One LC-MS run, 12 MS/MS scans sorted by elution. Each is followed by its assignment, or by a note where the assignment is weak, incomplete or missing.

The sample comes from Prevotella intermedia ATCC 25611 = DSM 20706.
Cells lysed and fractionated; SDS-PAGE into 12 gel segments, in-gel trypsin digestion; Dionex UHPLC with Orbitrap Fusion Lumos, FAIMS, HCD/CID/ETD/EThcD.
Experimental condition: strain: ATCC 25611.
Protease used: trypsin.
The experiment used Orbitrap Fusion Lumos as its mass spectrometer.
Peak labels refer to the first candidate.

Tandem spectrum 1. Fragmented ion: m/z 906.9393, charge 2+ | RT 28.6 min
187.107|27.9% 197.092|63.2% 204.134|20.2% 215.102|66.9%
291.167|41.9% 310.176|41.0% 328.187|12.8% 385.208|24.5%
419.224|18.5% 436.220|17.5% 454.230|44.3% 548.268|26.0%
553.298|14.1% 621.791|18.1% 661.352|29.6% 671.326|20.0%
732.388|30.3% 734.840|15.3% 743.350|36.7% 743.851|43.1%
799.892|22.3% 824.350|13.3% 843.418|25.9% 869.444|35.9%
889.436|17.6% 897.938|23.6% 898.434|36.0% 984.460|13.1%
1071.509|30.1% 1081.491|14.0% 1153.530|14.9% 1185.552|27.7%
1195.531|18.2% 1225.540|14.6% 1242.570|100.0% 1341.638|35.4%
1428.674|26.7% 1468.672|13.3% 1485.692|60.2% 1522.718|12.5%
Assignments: 204.134 = y2, 291.167 = y3, 419.224 = y4, 548.268 = y5, 661.352 = y6, 732.388 = y7, 869.444 = y8, 1071.509 = y10, 1185.552 = y11, 1242.570 = y12, 621.791 = y12 2+, 1341.638 = y13, 671.326 = y13 2+, 1428.674 = y14, 1485.692 = y15, 743.350 = y15 2+, 799.892 = y16 2+, 215.102 = b2, 328.187 = b3, 385.208 = b4, 1081.491 = b11, 1522.718 = b15, 1225.540 = y12-NH3, 1468.672 = y15-NH3, 734.840 = y15-NH3 2+, 197.092 = b2-H2O, 310.176 = b3-H2O, 454.230 = b5-H2O, 553.298 = b6-H2O, 187.107 = a2, 897.938 = p-H2O 2+, 898.434 = p-NH3 2+, 743.851 = y15 2+ M+1
Candidates: {"(ac)-ATIGSVGNSDHALEQSGK": 0.85}
Share of listed intensity explained: 90%
Protein match: Large ribosomal subunit protein uL2 (rplB, A0A0S3UJG9)
Residues: 190-207
Precursor neutral mass: 1811.864 Da

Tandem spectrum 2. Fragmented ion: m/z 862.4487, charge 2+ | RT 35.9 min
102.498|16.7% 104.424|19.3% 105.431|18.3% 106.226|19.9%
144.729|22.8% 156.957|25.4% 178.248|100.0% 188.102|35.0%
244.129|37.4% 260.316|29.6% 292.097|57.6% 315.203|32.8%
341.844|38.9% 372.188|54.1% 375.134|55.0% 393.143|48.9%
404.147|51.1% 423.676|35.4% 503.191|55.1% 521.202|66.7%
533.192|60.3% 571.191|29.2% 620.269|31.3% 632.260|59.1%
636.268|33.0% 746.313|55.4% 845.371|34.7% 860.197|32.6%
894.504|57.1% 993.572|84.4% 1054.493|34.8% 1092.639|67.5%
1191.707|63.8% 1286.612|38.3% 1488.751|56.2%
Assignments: 894.504 = y8, 993.572 = y9, 1092.639 = y10, 1191.707 = y11, 404.147 = b3, 533.192 = b4, 632.260 = b5
Candidates: {"(ac)-TMEEVVVVAYGTQKK": 0.40}
Precursor neutral mass: 1722.883 Da

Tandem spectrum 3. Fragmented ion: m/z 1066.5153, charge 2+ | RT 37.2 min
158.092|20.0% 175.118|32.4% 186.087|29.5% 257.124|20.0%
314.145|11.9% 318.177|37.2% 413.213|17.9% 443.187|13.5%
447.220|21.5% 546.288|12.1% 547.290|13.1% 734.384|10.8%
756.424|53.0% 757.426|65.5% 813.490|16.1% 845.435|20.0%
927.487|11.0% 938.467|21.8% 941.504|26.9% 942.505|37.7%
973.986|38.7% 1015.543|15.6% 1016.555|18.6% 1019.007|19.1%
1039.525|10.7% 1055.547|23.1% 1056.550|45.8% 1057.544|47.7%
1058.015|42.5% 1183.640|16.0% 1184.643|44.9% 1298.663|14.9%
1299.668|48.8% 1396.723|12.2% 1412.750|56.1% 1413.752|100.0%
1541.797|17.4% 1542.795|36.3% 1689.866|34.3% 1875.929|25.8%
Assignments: 175.118 = y1, 1057.544 = y9, 1413.752 = y12, 1542.795 = y13, 1689.866 = y14, 845.435 = y14 2+, 1875.929 = y16, 938.467 = y16 2+, 973.986 = y17 2+, 186.087 = b2, 257.124 = b3, 314.145 = b4, 443.187 = b5, 1039.525 = y9-H2O, 1396.723 = y12-NH3, 158.092 = a2, 1058.015 = p-NH3 2+
Candidates: {"NAAGEFELDKNGQP(ox)IVEER": 0.30}
Precursor neutral mass: 2131.016 Da

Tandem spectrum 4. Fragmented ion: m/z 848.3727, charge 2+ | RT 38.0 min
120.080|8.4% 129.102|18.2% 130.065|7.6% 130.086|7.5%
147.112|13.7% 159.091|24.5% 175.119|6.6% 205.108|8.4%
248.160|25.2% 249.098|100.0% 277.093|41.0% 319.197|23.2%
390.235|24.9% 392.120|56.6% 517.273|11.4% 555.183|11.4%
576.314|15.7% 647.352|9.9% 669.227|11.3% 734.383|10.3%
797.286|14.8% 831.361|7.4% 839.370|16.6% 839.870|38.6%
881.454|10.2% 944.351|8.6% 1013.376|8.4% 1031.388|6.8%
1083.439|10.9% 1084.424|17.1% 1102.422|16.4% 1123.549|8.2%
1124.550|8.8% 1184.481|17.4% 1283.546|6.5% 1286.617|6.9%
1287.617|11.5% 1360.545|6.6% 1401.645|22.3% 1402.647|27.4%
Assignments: 147.112 = y1, 248.160 = y2, 319.197 = y3, 390.235 = y4, 576.314 = y5, 647.352 = y6, 734.383 = y7, 881.454 = y8, 1123.549 = y10, 1286.617 = y11, 1401.645 = y12, 129.102 = y1-H2O, 130.086 = y1-NH3, 277.093 = b2-H2O, 392.120 = b3-H2O, 555.183 = b4-H2O, 669.227 = b5-H2O, 797.286 = b6-H2O, 944.351 = b7-H2O, 1031.388 = b8-H2O, 1102.422 = b9-H2O, 839.370 = p-H2O 2+, 120.080 = immonium F, 159.091 = immonium W, 1124.550 = y10 M+1, 1402.647 = y12 M+1
Candidates: {"(ac)-DHDYNQFSAWAATK": 0.85}
Share of listed intensity explained: 63%
Precursor neutral mass: 1694.731 Da

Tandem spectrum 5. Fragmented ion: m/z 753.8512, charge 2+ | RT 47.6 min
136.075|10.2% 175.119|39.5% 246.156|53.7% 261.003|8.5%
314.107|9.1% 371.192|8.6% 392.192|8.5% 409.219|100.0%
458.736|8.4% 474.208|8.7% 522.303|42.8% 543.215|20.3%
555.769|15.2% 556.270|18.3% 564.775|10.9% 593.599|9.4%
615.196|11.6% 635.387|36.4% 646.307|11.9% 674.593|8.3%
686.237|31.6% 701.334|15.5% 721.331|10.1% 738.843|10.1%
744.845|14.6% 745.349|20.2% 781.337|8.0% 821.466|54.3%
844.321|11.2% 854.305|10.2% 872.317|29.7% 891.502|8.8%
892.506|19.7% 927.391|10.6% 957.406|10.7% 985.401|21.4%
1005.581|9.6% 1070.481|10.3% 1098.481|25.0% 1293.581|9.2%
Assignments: 175.119 = y1, 246.156 = y2, 409.219 = y3, 522.303 = y4, 635.387 = y5, 821.466 = y6, 892.506 = y7, 564.775 = y9 2+, 646.307 = y10 2+, 615.196 = b5, 686.237 = b6, 872.317 = b7, 985.401 = b8, 1098.481 = b9, 392.192 = y3-NH3, 555.769 = y9-H2O 2+, 701.334 = y11-H2O 2+, 854.305 = b7-H2O, 844.321 = a7, 957.406 = a8, 1070.481 = a9, 744.845 = p-H2O 2+, 136.075 = immonium Y, 556.270 = y9-H2O 2+ M+1, 745.349 = p-H2O 2+ M+1
Candidates: {"SQYPDAWLLYAR plus an aluminium ion in place of three protons (+23.958 Da), site not determined": 0.90}
Precursor neutral mass: 1505.688 Da

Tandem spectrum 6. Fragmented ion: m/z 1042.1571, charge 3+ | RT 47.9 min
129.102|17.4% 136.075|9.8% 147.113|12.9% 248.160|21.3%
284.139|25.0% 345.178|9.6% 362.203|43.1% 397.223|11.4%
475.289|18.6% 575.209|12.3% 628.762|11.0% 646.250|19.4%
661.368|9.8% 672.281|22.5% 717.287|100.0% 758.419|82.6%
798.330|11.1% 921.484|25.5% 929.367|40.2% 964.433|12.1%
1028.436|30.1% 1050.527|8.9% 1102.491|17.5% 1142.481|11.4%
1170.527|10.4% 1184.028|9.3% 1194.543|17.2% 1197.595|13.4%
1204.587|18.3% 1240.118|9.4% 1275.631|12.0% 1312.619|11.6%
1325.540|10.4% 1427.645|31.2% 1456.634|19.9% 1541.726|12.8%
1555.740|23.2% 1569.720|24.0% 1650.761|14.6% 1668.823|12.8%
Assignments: 147.113 = y1, 248.160 = y2, 362.203 = y3, 475.289 = y4, 661.368 = y5, 758.419 = y6, 921.484 = y7, 1050.527 = y8, 1197.595 = y9, 1312.619 = y10, 1427.645 = y11, 1555.740 = y12, 1668.823 = y13, 1204.587 = y20 2+, 1240.118 = y21 2+, 1275.631 = y22 2+, 575.209 = b6, 646.250 = b7, 717.287 = b8, 929.367 = b10, 1028.436 = b11, 1142.481 = b12, 1456.634 = b15, 1569.720 = b16, 964.433 = b19 2+, 1102.491 = b21 2+, 1184.028 = b22 2+, 129.102 = y1-H2O, 345.178 = y3-NH3, 1325.540 = b14-H2O, 1541.726 = a16, 284.139 = int PW, 397.223 = int PWI, 136.075 = immonium Y
Candidates: {"M(ox)T(-h2o)AGSEAAPDVNNSLIKDDFEYPWINTK": 0.30, "M(ox)TAGS(-h2o)EAAPDVNNSLIKDDFEYPWINTK": 0.30, "M(ox)TAGSE(-h2o)AAPDVNNSLIKDDFEYPWINTK": 0.25}
These differ only in where the modification sits.
Precursor neutral mass: 3123.449 Da

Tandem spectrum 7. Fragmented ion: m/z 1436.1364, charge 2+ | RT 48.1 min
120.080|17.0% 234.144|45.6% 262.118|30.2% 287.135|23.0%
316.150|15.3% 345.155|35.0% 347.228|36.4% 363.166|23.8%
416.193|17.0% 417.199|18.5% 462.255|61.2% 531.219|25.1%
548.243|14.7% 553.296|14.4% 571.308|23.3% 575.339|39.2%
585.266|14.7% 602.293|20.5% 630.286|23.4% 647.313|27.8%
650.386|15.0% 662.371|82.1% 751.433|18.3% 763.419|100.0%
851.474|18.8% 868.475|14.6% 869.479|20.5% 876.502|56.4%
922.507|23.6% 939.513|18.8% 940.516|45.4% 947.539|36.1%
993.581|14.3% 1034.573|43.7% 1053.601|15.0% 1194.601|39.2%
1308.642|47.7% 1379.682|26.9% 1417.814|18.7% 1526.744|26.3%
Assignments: 234.144 = y2, 347.228 = y3, 462.255 = y4, 575.339 = y5, 662.371 = y6, 763.419 = y7, 876.502 = y8, 947.539 = y9, 1034.573 = y10, 1194.601 = y11, 1308.642 = y12, 1379.682 = y13, 1526.744 = y14, 262.118 = b2, 363.166 = b3, 548.243 = b5, 647.313 = b6, 345.155 = b3-H2O, 416.193 = b4-H2O, 531.219 = b5-NH3, 630.286 = b6-NH3, 287.135 = int NTA, 316.150 = int SLD, 417.199 = int TSLD, 120.080 = immonium F
Candidates: {"FNTANVMDM(ox)NGMFANC(cam)SALTSLDLSK with an M+3 precursor": 0.45, "FNTANVMDMNGM(ox)FANC(cam)SALTSLDLSK with an M+3 precursor": 0.30, "FNTANVM(ox)DMN(deam)GMFANC(cam)SALTSLDLSK with an M+2 precursor": 0.10, "FNTANVM(ox)DMNGMFANC(cam)SALTSLDLSK with an M+3 precursor": 0.10}
Protein match: Chitinase (PI172_1014, A0AAD1BG53)
Residues: 306-331
Precursor neutral mass: 2870.258 Da (M+3 peak)

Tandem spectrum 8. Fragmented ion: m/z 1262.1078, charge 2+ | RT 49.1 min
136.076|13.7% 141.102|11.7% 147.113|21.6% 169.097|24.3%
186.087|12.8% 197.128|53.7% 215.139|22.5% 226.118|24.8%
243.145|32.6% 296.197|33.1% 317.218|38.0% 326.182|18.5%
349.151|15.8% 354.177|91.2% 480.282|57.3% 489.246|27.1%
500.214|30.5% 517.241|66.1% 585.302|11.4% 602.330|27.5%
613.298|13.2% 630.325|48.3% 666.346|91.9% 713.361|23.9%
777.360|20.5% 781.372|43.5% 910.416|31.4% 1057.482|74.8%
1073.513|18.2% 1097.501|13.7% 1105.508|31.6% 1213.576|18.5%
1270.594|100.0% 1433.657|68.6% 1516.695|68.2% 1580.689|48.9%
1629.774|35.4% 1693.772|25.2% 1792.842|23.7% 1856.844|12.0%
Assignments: 147.113 = y1, 317.218 = y3, 480.282 = y4, 666.346 = y6, 781.372 = y7, 910.416 = y8, 1057.482 = y9, 1213.576 = y10, 1270.594 = y11, 1433.657 = y12, 1580.689 = y13, 1693.772 = y14, 1856.844 = y15, 1105.508 = y19 2+, 215.139 = b2, 1516.695 = y13-CH4SO, 1629.774 = y14-CH4SO, 1792.842 = y15-CH4SO, 1073.513 = y19-CH4SO 2+, 197.128 = b2-H2O, 296.197 = b3-H2O, 141.102 = int PA-CO, 169.097 = int PA, 186.087 = int GQ, 226.118 = int PAG, 349.151 = int GQY, 354.177 = int PAGQ, 517.241 = int PAGQY, 630.325 = int PAGQYI, 136.076 = immonium Y
Candidates: {"ITVPAGQYIM(ox)YGK(fo)FEDGEYGIK": 0.90}
Share of listed intensity explained: 85%
Precursor neutral mass: 2522.201 Da

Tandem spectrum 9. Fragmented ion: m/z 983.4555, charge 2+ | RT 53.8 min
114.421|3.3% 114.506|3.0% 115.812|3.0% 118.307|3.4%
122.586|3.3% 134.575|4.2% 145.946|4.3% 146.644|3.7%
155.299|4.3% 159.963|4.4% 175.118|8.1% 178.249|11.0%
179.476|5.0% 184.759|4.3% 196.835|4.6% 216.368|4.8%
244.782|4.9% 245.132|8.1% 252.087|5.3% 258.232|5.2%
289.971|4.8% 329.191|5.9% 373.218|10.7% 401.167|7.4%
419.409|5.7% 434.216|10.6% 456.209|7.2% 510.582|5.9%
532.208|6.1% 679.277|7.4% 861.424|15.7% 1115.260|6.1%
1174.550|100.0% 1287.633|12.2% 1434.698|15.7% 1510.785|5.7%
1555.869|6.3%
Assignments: 175.118 = y1, 434.216 = y3, 861.424 = y7, 1174.550 = y10, 1287.633 = y11, 1434.698 = y12, 401.167 = b4, 532.208 = b5, 679.277 = b6, 245.132 = int LM
Candidates: {"GN(deam)DLMFIPTDAQIDQMR": 0.85}
Share of listed intensity explained: 58%
Precursor neutral mass: 1964.896 Da

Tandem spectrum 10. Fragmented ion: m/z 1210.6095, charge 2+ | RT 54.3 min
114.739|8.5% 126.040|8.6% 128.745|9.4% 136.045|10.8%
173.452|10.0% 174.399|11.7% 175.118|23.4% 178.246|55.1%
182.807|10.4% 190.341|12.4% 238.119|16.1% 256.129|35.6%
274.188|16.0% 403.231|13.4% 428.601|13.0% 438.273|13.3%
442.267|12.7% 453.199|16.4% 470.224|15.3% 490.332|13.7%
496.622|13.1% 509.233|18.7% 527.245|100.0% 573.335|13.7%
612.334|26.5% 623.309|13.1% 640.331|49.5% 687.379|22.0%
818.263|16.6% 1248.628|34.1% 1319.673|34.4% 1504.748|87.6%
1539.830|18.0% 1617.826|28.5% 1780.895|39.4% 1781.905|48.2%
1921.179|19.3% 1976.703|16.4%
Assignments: 175.118 = y1, 274.188 = y2, 403.231 = y3, 573.335 = y5, 687.379 = y6, 1248.628 = y11, 1319.673 = y12, 1504.748 = y14, 1617.826 = y15, 1780.895 = y16, 256.129 = b2, 470.224 = b4, 527.245 = b5, 640.331 = b6, 238.119 = b2-H2O, 453.199 = b4-NH3, 509.233 = b5-H2O, 623.309 = b6-NH3, 612.334 = a6, 1781.905 = y16 M+1
Candidates: {"(ac)-VNVDGIYLGQANGYQVNGLEVR": 0.80}
Precursor neutral mass: 2419.204 Da

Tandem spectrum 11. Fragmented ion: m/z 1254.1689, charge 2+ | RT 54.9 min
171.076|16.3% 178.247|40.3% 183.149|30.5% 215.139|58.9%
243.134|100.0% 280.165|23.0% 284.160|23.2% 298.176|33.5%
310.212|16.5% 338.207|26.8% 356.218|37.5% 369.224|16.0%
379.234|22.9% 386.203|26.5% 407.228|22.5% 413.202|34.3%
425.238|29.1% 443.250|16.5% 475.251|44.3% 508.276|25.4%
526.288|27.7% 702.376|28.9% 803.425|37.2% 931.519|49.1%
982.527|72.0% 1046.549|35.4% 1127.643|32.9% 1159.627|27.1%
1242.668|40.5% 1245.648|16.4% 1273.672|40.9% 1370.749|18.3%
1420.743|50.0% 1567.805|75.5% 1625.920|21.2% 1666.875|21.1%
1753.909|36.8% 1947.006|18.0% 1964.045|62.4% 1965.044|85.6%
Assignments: nothing assigned
Candidates: unidentified
Precursor neutral mass: 2506.323 Da

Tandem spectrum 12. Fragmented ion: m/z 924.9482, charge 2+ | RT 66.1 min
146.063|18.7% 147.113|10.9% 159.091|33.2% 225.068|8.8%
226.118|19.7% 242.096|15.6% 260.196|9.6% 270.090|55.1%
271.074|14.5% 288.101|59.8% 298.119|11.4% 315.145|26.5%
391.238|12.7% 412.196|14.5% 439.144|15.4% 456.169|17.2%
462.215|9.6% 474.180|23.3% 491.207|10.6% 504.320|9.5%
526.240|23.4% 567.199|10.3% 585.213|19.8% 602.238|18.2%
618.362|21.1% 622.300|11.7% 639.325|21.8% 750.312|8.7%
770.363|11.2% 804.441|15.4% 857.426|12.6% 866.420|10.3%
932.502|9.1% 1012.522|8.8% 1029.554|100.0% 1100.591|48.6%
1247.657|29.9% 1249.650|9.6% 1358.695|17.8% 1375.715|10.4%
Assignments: 147.113 = y1, 260.196 = y2, 391.238 = y3, 504.320 = y4, 618.362 = y5, 804.441 = y6, 932.502 = y7, 1029.554 = y8, 1100.591 = y9, 1247.657 = y10, 1375.715 = y11, 288.101 = b2, 474.180 = b3, 602.238 = b4, 1012.522 = y8-NH3, 1358.695 = y11-NH3, 270.090 = b2-H2O, 271.074 = b2-NH3, 456.169 = b3-H2O, 585.213 = b4-NH3, 146.063 = a1, 226.118 = int PQ, 315.145 = int WQ, 412.196 = int PQW, 462.215 = int WQF, 526.240 = int PQWN, 639.325 = int PQWNL, 770.363 = int PQWNLM, 159.091 = immonium W
Candidates: {"(ac)-MNWQFAPQWNLMLK": 0.50}
Precursor neutral mass: 1847.882 Da